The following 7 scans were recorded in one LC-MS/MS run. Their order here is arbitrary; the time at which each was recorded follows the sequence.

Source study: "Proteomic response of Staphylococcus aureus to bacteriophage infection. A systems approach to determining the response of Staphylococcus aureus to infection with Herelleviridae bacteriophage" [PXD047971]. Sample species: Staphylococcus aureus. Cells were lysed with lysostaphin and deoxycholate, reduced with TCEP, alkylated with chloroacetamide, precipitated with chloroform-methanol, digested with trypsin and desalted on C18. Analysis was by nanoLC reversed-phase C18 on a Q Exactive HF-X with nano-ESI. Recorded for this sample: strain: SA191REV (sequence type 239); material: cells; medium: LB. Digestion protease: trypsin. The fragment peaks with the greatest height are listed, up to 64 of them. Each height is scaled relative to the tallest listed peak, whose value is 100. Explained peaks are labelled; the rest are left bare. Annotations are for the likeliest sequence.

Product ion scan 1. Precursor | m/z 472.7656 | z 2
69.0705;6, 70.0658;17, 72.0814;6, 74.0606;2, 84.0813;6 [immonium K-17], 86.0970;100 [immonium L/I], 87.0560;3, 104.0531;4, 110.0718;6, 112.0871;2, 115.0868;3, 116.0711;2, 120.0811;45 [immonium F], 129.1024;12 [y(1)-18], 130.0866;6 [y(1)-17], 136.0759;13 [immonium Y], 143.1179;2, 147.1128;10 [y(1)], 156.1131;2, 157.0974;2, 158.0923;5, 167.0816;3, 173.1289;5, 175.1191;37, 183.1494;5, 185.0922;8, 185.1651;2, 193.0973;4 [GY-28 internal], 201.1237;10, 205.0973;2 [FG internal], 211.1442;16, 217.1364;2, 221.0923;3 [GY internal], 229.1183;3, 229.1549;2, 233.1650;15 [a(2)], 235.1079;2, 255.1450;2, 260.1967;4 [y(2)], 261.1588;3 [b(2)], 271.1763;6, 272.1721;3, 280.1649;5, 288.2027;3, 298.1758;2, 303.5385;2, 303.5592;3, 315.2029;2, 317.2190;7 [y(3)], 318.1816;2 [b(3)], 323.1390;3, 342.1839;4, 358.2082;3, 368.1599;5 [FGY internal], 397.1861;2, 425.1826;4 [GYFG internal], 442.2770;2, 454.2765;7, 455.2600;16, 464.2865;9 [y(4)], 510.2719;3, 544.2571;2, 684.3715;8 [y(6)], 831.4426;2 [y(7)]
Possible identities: {"IFGYFGLK": "confident, 99%"}
Eluted at 88.5 min

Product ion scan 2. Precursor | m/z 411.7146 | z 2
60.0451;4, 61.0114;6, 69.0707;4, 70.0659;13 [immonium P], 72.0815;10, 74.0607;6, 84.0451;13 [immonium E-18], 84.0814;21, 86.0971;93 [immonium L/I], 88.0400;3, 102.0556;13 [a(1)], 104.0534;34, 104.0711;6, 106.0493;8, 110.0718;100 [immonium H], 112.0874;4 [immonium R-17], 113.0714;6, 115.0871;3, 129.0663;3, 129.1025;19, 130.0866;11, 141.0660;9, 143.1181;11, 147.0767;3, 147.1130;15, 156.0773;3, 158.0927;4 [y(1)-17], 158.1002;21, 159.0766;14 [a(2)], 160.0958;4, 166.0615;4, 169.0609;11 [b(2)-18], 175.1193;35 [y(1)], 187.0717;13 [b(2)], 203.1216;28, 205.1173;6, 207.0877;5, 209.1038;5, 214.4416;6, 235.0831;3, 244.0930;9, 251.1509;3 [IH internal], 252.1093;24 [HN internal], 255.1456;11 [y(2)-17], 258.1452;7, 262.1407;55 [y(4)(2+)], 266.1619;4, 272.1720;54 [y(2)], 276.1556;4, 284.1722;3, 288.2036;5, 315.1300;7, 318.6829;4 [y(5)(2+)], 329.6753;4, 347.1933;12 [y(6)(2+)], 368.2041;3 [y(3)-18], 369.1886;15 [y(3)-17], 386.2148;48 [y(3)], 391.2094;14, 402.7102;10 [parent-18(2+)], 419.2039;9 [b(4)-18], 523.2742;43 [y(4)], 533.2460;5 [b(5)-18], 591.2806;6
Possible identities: {"EGIHNPR": "confident, 99%"}
Eluted at 30.3 min

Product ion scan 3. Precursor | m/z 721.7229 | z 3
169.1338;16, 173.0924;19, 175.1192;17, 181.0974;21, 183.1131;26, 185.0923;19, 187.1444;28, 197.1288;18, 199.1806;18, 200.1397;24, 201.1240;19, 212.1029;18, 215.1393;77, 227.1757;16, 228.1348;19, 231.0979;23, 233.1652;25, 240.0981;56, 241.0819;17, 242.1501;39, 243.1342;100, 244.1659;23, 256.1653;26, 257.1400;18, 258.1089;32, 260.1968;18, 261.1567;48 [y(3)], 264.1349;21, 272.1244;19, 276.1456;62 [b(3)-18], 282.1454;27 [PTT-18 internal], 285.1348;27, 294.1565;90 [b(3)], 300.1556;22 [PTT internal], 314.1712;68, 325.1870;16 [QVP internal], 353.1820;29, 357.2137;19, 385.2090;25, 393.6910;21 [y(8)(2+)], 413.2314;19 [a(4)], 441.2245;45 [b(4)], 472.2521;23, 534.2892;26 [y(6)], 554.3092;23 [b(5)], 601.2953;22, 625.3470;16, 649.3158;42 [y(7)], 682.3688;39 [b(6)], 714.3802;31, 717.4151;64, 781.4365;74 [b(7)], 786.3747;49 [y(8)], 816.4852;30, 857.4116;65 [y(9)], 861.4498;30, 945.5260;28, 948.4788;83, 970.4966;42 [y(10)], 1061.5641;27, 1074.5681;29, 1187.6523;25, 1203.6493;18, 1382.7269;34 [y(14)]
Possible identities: {"GVHFIQVPTTILAHDSSVGGK": "confident, 99%"}
Eluted at 80.0 min

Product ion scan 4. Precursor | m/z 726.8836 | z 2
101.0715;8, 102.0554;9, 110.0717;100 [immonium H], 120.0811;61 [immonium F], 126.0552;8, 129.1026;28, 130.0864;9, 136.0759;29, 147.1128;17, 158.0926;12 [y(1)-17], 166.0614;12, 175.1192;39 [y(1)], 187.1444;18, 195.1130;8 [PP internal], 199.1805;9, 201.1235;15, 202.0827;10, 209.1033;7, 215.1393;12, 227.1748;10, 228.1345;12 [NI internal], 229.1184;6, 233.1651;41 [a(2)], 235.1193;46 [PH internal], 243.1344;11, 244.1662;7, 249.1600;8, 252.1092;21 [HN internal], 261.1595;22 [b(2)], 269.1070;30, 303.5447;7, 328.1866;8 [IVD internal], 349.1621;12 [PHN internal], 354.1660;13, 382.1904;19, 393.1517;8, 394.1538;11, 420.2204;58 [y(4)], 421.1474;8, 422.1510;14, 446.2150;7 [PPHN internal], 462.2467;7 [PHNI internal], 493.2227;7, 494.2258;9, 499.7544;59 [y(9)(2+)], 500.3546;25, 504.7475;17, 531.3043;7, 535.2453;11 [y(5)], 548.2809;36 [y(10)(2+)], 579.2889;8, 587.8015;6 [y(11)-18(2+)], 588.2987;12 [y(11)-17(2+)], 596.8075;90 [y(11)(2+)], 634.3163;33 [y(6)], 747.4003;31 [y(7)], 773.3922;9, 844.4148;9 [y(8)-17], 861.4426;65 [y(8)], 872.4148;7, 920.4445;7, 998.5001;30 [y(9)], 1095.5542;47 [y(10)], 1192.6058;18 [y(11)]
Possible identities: {"LFPPHNIVDTSGR": "confident, 99%"}
Eluted at 62.9 min

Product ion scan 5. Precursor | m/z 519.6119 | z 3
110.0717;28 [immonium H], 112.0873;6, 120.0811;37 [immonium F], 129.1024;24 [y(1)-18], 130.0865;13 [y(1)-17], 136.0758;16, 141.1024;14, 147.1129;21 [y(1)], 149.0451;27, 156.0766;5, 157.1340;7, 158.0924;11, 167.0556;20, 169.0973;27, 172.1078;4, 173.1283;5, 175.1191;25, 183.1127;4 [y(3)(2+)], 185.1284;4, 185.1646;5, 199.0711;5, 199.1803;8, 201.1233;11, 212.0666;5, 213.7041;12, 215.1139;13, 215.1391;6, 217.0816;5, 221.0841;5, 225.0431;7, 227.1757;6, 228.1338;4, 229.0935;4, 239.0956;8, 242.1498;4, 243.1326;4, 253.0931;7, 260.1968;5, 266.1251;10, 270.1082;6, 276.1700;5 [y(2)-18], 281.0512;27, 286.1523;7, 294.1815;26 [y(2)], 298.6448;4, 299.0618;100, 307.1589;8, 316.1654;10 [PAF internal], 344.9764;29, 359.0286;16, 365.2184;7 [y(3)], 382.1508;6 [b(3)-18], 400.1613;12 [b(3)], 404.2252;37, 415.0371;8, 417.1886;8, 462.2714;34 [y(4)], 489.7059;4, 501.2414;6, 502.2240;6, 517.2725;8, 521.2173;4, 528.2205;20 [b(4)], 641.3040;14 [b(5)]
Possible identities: {"FDHQLLNNLPAFK": "confident, 99%"}
Eluted at 85.0 min

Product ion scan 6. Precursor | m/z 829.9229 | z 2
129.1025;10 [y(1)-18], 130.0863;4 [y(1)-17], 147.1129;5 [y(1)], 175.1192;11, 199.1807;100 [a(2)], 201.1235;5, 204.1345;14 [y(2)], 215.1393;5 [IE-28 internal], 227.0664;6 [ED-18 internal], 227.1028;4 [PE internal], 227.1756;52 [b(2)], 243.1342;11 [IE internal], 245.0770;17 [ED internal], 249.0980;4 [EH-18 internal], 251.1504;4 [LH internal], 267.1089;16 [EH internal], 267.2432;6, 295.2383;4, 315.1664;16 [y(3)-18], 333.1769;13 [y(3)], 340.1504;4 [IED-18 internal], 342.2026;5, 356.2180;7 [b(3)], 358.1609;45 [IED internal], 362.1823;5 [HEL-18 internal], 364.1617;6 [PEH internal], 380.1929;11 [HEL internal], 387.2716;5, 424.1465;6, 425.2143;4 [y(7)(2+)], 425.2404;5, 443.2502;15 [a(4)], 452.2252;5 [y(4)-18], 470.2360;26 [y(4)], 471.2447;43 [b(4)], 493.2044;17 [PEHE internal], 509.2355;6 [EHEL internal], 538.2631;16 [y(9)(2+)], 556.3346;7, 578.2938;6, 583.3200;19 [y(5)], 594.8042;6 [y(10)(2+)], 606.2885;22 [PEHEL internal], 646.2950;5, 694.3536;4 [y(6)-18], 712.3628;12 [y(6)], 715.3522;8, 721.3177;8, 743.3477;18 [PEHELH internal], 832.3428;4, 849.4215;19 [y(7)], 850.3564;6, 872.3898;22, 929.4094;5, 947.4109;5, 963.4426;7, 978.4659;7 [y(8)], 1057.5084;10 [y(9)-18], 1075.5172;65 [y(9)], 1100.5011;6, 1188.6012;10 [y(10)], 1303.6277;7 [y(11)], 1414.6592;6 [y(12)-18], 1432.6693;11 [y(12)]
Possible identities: {"IIEDLPEHELHEGK": "confident, 99%"}
Eluted at 56.2 min

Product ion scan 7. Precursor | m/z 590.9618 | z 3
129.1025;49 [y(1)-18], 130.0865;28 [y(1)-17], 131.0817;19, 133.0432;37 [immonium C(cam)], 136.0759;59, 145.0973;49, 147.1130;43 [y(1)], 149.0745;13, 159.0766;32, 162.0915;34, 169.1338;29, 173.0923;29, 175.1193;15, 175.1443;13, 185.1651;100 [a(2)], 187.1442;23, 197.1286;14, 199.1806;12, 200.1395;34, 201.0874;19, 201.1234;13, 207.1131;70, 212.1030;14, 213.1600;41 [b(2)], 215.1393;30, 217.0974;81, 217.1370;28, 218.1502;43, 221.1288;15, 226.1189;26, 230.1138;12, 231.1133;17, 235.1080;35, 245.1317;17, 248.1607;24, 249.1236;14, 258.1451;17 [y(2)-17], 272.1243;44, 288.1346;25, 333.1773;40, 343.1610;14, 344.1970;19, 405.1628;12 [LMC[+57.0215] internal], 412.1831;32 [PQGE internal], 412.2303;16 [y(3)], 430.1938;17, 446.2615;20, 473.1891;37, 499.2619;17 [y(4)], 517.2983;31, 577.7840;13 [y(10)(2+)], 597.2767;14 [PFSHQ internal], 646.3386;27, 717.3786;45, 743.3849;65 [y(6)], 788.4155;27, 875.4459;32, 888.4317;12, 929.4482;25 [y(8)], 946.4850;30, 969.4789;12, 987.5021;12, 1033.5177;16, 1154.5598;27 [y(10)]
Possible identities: {"VILMC[+57.0215]PQGEPFSHQK": "confident, 99%"}
Likely also present: FSASAAEAIDAK (2+, m/z 590.80): 218.15 is y(2), 235.11 is b(2), 333.18 is y(3), 446.26 is y(4), 517.30 is y(5), 646.34 is y(6), 717.38 is y(7), 788.42 is y(8), 875.45 is y(9), 946.49 is y(10), 1033.52 is y(11)
Eluted at 68.1 min